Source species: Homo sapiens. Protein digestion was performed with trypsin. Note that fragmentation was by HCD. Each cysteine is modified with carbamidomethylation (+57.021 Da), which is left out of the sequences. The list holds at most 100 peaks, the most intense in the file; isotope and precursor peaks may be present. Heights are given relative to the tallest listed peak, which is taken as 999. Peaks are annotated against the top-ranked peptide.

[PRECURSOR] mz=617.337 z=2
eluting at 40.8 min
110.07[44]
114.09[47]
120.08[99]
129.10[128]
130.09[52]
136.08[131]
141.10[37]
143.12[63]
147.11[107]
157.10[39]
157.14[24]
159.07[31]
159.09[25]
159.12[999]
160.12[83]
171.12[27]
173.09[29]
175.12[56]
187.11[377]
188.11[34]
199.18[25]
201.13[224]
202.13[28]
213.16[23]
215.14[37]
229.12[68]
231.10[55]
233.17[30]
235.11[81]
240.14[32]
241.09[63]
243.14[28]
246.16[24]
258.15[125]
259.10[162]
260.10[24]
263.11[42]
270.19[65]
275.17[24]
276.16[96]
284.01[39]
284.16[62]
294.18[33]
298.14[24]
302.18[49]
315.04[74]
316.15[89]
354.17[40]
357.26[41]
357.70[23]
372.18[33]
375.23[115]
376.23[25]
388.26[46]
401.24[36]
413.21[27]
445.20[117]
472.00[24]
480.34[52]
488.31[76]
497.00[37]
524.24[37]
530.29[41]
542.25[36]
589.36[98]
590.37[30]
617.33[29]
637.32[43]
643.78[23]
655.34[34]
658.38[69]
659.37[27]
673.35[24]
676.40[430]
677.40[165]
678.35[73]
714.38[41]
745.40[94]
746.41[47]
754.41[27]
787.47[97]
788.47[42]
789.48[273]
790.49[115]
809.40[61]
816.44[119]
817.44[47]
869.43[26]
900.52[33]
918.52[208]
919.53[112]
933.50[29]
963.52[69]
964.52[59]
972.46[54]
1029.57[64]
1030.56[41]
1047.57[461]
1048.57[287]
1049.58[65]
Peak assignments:
| m/z | ion |
|---|---|
| 147.11 | y1 |
| 276.16 | y2 |
| 375.23 | y3 |
| 589.36 | y5 |
| 676.40 | y6 |
| 789.48 | y7 |
| 918.52 | y8 |
| 1047.57 | y9 |
| 187.11 | b2 |
| 316.15 | b3 |
| 445.20 | b4 |
| 129.10 | y1-H2O |
| 130.09 | y1-NH3 |
| 258.15 | y2-H2O |
| 659.37 | y6-NH3 |
| 900.52 | y8-H2O |
| 1029.57 | y9-H2O |
| 298.14 | b3-H2O |
| 159.12 | a2 |
| 201.13 | int. IS |
| 213.16 | int. LV |
| 215.14 | int. TL |
| 229.12 | int. VE |
| 231.10 | int. EE-CO |
| 241.09 | int. EE-H2O |
| 243.14 | int. EI |
| 259.10 | int. EE |
| 284.16 | int. IST-H2O |
| 302.18 | int. IST |
| 372.18 | int. EEI |
| 401.24 | int. STLV |
| 160.12 | a2 M+1 |
| 188.11 | b2 M+1 |
| 202.13 | int. IS M+1 |
| 260.10 | int. EE M+1 |
| 376.23 | y3 M+1 |
| 590.37 | y5 M+1 |
| 677.40 | y6 M+1 |
| 790.49 | y7 M+1 |
| 919.53 | y8 M+1 |
| 1048.57 | y9 M+1 |
| 1049.58 | y9 M+2 |
Candidates:
1. SVEEISTLVQ(deam)K (near certain, 99%)
Molecular formula: C53H92N12O21
Calculated monoisotopic mass: 1232.6500 Da
Share of listed intensity explained: 67%
Source protein: Large ribosomal subunit protein mL43 (MRPL43, Q8N983)
Precursor neutral mass: 1232.659 Da